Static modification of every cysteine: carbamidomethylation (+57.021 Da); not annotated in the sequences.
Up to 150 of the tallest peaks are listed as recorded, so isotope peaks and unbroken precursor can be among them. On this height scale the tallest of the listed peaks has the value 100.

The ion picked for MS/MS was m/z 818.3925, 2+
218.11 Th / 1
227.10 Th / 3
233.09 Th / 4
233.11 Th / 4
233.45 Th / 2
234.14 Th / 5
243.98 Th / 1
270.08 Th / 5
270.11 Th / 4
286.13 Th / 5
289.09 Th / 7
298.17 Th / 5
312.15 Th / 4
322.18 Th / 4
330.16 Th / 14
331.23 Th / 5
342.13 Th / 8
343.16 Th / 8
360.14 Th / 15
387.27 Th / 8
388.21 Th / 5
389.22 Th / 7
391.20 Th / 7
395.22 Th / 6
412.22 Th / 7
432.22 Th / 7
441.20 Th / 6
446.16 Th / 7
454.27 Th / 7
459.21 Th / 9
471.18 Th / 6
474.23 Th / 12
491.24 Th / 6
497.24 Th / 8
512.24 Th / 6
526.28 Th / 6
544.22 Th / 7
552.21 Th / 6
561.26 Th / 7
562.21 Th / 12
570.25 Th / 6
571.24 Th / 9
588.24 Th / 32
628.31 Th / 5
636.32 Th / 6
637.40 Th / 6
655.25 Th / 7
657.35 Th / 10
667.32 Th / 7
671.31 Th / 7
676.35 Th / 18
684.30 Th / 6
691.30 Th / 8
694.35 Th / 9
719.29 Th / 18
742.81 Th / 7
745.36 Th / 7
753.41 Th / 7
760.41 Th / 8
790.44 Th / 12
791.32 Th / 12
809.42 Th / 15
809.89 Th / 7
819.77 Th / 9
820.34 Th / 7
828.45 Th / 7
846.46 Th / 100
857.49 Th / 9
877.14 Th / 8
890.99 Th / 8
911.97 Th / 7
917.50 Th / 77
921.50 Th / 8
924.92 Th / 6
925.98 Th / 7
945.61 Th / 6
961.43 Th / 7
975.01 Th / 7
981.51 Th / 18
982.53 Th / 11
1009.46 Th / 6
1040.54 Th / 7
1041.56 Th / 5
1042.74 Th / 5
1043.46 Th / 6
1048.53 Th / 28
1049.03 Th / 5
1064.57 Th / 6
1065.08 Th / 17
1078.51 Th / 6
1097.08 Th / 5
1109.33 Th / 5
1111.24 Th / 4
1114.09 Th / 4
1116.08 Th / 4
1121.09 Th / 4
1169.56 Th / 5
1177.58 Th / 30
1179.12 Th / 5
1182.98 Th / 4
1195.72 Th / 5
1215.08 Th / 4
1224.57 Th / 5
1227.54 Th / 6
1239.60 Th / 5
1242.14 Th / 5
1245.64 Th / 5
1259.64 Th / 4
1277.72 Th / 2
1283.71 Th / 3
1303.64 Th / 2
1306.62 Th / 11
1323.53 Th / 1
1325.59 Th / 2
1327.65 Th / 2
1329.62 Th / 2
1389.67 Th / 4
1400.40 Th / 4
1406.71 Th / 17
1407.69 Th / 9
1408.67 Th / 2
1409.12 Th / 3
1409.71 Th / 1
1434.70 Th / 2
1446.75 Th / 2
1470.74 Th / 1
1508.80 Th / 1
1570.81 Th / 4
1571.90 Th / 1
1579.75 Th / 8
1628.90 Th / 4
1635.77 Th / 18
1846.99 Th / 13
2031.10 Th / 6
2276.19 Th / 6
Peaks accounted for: b3-H2O+ = 312.15; b3+ = 330.16; y3+ = 331.23; internal TEE = 360.14; y7++ = 395.22; b4-H2O+ = 441.20; b4+ = 459.21; b5-H2O+ = 570.25; b5+ = 588.24; y6+ = 676.35; a6+ = 691.30; b6+ = 719.29; precursor-NH3++ = 809.89; y8-H2O+ = 828.45; y8+ = 846.46; y9+ = 917.50; y10+ = 1048.53; y11+ = 1177.58; y12+ = 1306.62; y13-H2O+ = 1389.67; y13+ = 1407.69; precursor+ = 1635.77
Best hit: N(deam)LTEEMAGLDETIAK (0.98)
Molecular formula: C68H114N16O28S; Monoisotopic mass: 1634.7709 Da; Share of listed intensity explained: 39%; Cleavages seen: 9 of 14; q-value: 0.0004; Observed mass: 1634.770 Da

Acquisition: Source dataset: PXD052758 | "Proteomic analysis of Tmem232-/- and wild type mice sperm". Biological source: Mus musculus. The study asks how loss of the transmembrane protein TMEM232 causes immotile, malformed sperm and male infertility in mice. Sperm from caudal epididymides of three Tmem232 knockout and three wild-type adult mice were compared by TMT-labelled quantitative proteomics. Sample conditions: material: sperm from caudal epididymis; time: 8 weeks old; multiplexed genotypes: Tmem232 knockout and wild type. Enzyme used for proteolysis: trypsin. Recorded on timsTOF Pro. Peaks come from MaxQuant's processed lists, in which most multiply charged fragments are given as 1+.